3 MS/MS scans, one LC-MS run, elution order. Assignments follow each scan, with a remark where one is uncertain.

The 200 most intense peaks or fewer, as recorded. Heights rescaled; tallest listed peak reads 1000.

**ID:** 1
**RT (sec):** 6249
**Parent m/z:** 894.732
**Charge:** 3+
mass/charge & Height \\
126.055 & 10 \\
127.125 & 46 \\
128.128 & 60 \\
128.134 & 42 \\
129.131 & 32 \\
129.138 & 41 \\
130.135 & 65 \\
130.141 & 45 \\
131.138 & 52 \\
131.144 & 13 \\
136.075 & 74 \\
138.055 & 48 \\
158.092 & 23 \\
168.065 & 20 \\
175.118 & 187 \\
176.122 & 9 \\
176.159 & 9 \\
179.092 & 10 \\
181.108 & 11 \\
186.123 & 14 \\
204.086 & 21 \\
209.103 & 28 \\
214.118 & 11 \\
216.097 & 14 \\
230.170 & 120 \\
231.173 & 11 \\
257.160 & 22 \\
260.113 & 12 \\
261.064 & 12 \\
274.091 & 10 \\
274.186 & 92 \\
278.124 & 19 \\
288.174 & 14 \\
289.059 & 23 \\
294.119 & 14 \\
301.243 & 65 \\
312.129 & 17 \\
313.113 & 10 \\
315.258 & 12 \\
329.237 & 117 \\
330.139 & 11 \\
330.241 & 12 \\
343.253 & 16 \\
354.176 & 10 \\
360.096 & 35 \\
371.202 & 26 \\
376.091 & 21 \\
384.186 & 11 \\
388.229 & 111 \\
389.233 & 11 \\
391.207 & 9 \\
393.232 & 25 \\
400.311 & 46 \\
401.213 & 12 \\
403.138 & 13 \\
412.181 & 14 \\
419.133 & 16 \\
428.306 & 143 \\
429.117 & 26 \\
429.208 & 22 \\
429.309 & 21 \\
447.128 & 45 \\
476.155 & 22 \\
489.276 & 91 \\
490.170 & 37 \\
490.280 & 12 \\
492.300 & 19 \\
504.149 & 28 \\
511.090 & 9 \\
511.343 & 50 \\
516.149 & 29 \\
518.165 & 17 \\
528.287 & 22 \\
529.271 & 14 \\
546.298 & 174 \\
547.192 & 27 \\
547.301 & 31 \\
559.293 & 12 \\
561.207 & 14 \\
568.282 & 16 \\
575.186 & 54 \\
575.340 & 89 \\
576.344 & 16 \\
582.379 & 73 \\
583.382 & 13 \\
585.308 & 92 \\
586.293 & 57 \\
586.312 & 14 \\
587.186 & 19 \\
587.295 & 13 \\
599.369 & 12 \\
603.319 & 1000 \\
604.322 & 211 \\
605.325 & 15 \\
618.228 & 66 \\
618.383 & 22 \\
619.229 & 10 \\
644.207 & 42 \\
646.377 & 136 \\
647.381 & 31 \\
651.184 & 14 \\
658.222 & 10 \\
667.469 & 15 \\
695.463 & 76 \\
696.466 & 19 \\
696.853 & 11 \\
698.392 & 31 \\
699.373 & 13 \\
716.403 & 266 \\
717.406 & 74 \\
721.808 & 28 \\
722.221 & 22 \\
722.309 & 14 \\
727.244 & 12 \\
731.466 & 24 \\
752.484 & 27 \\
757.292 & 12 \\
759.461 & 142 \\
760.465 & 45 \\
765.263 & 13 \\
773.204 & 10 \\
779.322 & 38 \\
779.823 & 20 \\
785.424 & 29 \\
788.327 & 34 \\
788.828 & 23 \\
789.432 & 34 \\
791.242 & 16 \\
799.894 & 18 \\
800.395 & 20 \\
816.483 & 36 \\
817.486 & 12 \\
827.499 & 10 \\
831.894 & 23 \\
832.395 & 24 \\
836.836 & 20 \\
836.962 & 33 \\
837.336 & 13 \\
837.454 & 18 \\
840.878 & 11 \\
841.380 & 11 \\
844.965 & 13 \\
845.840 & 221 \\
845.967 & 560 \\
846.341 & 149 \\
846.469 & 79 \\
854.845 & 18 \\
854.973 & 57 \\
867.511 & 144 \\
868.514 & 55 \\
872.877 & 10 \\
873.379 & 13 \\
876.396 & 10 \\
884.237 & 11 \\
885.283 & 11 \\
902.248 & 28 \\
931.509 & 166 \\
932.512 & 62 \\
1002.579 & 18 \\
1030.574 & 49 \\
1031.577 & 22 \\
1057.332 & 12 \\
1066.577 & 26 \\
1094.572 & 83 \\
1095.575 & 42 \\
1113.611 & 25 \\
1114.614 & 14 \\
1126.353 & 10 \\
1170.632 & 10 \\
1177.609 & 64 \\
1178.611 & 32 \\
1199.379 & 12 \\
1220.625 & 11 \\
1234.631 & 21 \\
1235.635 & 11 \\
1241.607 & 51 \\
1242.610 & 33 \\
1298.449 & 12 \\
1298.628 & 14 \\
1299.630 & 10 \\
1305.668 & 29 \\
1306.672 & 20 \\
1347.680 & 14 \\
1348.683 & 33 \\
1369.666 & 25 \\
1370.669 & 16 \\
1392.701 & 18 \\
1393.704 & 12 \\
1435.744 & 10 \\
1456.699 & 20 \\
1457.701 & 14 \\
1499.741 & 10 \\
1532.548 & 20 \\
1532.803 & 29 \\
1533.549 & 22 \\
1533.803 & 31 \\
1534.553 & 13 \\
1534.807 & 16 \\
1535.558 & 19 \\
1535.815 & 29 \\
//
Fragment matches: none made
Putative peptide: unknown

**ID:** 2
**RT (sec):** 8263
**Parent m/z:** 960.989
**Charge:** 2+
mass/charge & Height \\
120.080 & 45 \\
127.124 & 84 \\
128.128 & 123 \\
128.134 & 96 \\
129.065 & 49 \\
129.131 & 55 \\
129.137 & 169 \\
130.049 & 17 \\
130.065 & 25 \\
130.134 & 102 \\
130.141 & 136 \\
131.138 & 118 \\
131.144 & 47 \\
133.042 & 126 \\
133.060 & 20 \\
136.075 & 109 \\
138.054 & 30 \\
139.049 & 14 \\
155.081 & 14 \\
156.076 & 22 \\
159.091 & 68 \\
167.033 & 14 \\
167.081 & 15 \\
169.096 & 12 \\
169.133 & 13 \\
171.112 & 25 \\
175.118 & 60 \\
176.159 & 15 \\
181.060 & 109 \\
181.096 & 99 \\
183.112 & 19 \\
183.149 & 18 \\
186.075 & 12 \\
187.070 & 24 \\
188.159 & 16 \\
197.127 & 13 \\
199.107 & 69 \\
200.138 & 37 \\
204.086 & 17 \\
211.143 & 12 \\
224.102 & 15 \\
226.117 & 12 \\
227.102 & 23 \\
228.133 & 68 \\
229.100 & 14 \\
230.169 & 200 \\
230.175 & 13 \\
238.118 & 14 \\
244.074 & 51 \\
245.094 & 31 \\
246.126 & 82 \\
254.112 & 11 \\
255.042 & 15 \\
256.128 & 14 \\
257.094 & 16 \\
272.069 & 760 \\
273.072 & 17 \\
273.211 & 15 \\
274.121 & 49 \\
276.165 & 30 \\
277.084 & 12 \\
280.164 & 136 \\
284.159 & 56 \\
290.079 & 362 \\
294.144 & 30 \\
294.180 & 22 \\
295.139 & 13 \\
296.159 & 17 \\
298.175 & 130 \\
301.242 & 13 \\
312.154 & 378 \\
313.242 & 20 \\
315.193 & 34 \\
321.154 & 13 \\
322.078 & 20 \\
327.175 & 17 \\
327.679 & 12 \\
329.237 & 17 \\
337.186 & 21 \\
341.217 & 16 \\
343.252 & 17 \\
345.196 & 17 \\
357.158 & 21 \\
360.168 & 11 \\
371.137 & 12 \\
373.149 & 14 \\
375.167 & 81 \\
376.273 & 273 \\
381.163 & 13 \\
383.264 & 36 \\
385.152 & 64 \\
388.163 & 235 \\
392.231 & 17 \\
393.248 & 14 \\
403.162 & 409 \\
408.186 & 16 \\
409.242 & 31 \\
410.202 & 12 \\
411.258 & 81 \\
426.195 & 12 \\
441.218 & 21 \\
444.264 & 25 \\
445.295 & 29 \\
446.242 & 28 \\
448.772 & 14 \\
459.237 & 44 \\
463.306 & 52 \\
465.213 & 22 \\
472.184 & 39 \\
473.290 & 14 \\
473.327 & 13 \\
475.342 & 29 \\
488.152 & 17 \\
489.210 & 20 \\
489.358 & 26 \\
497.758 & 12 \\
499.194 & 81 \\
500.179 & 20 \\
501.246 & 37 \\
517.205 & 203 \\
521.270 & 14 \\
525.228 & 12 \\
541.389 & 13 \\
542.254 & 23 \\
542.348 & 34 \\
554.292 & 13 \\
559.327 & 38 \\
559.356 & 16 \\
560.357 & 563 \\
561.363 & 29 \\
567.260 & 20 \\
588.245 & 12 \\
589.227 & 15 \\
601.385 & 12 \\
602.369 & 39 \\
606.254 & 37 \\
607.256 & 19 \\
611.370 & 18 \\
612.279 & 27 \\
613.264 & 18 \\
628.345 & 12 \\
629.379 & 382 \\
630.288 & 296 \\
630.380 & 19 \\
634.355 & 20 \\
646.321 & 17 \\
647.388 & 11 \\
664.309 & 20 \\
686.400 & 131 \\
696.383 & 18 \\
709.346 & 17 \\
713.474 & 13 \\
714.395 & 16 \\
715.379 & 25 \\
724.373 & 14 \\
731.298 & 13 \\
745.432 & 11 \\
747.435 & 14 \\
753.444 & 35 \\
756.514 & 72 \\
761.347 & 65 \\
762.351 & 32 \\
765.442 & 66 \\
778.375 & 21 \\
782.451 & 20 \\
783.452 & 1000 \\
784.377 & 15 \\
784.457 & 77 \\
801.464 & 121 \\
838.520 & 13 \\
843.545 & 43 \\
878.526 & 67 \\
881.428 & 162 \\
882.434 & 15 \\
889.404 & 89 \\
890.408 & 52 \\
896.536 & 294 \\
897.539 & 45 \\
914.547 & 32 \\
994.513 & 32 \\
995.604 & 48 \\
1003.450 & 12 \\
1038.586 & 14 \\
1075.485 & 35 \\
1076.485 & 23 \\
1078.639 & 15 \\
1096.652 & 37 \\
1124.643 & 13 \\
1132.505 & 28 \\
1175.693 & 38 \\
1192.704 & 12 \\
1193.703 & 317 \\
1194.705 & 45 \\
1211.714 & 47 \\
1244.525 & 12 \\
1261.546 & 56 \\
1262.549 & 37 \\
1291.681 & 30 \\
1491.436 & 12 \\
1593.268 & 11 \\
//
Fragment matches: 376.273: y1 +K[TMT6plex] | 463.306: y2 +S | 560.357: y3 +P | 784.377: y5 +GS[Phospho] | 881.428: y6 +P | 994.513: y7 +L | 497.758: y7++ | 1291.681: y10 +PTV | 290.079: b2 +[Acetyl]-SC[Carbamidomethyl] | 403.162: b3 +I | 517.205: b4 +N | 630.288: b5 +L | 445.295: y2-H2O | 542.348: y3-H2O | 629.379: y4-H3PO4 | 709.346: y4-H2O | 686.400: y5-H3PO4 | 783.452: y6-H3PO4 | 896.536: y7-H3PO4 | 448.772: y7-H3PO4++ | 995.604: y8-H3PO4 | 1096.652: y9-H3PO4 | 1193.703: y10-H3PO4 | 272.069: b2-H2O | 385.152: b3-H2O | 499.194: b4-H2O | 500.179: b4-NH3 | 612.279: b5-H2O | 613.264: b5-NH3 | 375.167: a3 | 489.210: a4 | 155.081: internal PG | 171.112: internal PT-CO | 181.096: internal PT-H2O | 183.149: internal LP-CO | 199.107: internal PT | 200.138: internal IN-CO | 211.143: internal LP | 228.133: internal IN | 246.126: internal C[Carbamidomethyl]I-CO | 274.121: internal C[Carbamidomethyl]I | 280.164: internal PTV-H2O | 298.175: internal PTV | 322.078: internal PGS[Phospho] | 341.217: internal INL | 388.163: internal C[Carbamidomethyl]IN | 411.258: internal LPTV | 501.246: internal C[Carbamidomethyl]INL | 133.042: imm. C(cam) | 230.169: cleaved tag | 127.124: reporter | 128.128: reporter | 128.134: reporter | 129.131: reporter | 129.137: reporter | 130.134: reporter | 130.141: reporter | 131.138: reporter | 131.144: reporter | 273.072: b2-H2O isotope | 561.363: y3 isotope | 630.380: y4-H3PO4 isotope | 784.457: y6-H3PO4 isotope | 882.434: y6 isotope | 897.539: y7-H3PO4 isotope | 1194.705: y10-H3PO4 isotope
Putative peptide: [Acetyl]-SC[Carbamidomethyl]INLPTVLPGS[Phospho]PSK[TMT6plex] [99%]
Formula: C78[13C]4H139N19[15N]O28PS
Calculated monoisotopic mass: 1919.9631 Da
Matched intensity: 69%
Backbone bonds with an ion: 10 of 14
Protein match: Thymidine kinase, cytosolic (TK1, P04183)
Residues: 2-16
Taxon: Homo sapiens

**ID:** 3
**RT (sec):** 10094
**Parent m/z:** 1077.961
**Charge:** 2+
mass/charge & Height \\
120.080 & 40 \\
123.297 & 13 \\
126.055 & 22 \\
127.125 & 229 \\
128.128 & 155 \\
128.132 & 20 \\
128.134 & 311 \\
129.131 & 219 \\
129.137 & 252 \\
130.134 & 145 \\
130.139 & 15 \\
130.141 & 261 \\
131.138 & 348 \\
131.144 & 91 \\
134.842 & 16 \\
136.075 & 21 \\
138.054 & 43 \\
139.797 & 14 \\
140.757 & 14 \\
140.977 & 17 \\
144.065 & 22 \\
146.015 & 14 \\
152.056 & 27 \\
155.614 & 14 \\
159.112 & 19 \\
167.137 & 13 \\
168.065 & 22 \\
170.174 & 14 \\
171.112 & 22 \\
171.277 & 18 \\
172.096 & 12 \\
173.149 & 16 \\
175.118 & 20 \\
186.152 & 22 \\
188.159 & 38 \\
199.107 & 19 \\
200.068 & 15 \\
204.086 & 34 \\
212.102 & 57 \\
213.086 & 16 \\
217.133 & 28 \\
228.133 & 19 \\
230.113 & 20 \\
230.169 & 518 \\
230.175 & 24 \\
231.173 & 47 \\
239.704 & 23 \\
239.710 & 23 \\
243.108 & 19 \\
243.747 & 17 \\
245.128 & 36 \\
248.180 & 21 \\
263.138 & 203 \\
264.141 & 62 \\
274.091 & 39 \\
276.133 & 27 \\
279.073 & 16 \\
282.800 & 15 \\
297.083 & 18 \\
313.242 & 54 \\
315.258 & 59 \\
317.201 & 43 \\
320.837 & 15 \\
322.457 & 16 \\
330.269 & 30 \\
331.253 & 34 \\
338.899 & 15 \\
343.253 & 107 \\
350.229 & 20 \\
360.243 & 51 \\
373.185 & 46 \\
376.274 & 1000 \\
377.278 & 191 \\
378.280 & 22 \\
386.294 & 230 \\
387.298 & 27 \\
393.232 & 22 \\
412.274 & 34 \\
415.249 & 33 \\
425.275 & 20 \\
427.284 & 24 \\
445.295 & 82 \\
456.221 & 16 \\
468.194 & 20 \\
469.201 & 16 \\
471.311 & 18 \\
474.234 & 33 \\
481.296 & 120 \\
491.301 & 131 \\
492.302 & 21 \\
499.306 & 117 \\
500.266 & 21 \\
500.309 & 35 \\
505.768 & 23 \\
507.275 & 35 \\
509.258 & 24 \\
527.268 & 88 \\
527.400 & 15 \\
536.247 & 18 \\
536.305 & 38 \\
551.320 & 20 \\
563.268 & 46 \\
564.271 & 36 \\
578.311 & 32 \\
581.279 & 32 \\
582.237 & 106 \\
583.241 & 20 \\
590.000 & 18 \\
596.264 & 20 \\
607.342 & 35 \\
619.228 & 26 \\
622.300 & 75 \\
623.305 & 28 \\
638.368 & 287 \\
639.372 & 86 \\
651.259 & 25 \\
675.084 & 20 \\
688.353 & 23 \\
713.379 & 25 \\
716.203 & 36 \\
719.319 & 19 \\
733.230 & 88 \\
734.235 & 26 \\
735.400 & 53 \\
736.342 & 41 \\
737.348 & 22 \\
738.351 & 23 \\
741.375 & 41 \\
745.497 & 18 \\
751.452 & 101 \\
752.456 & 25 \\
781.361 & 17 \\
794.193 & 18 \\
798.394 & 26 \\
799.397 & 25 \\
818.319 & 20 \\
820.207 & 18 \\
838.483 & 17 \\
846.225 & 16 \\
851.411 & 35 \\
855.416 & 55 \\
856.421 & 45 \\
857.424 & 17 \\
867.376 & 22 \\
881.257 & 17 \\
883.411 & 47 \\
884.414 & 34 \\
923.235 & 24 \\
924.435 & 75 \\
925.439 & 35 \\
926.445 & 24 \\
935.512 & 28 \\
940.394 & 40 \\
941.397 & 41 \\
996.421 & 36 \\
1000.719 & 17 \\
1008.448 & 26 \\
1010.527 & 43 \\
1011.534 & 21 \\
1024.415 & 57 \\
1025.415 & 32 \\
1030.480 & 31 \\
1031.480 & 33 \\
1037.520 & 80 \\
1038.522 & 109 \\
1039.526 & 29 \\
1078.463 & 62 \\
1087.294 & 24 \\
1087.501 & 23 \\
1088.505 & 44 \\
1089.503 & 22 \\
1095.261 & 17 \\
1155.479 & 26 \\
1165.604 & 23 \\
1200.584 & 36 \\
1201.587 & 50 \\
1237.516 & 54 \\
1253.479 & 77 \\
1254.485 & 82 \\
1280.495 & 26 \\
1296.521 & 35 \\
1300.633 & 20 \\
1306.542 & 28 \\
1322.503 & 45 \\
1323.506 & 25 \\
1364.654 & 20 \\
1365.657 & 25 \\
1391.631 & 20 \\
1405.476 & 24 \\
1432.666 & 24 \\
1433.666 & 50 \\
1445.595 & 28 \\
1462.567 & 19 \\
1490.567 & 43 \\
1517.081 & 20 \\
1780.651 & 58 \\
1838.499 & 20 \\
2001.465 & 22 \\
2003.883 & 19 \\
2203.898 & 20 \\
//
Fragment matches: none made
Putative peptide: unknown

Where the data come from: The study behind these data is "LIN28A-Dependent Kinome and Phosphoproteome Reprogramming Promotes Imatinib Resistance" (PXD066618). Species: Homo sapiens. Experimental condition: material: cells; medium: IMDM with GlutaMAX and 10% fetal bovine serum; extract: pSer/pThr phosphopeptides (Ti4+-IMAC). The peptides result from digestion with trypsin. Spectra were recorded on Q Exactive Plus using HCD fragmentation.